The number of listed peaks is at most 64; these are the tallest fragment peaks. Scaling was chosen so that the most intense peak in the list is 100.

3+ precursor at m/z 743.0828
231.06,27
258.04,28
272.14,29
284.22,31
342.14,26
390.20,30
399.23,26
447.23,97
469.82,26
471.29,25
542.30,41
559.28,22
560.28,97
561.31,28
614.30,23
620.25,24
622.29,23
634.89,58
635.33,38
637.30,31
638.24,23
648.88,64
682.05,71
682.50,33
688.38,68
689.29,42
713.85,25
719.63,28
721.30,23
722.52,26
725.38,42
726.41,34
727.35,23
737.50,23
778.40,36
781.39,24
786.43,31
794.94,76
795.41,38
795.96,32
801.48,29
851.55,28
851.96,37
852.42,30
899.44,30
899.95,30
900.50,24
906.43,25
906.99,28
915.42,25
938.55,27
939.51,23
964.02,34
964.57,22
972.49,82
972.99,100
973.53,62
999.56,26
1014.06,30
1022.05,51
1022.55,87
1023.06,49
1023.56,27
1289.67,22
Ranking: {"ALVNQLHERVEHIKLGGGEK": "99%"}
Mods: none; Elemental formula: C97H163N31O29; Intensity explained: 42%; Backbone bonds with an ion: 12 of 19; Protein's organism: Homo sapiens; Precursor neutral mass: 2226.227 Da; Residues the ladder does not order: H7-E11, G17-K20
Assigned peaks: 390.20: y4 | 447.23: y5 | 560.28: y6 | 688.38: y7 | 801.48: y8 | 938.55: y9 | 469.82: y9++ | 794.94: y14++ | 851.96: y15++ | 915.42: y16++ | 972.99: y17++ | 648.88: y17+++ | 1022.55: y18++ | 682.05: y18+++ | 719.63: y19+++ | 284.22: b3 | 1289.67: b11 | 713.85: b12++ | 258.04: y2-H2O | 622.29: b6-NH3 | 561.31: y6 iso1

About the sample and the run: In terms of species, the sample is from Homo sapiens. Streptavidin-agarose affinity purification of biotinylated proteins from one 15 cm dish; on-bead tryptic digestion; LC-MS/MS on LTQ Orbitrap with 45 or 60 min gradients; MaxQuant analysis. The sample: strain: HEK293A; material: cells; genotype: co-transfected NTD-RRP1B and CTD-PP1g split TurboID; treatment: biotin labeling; time: 4 h biotin labeling; extract: streptavidin affinity purification, on-bead digestion. For digestion, trypsin was used. The spectra come from LTQ Orbitrap, and fragmentation was by HCD. Low-resolution MS/MS; allow 0.5 m/z on fragment masses.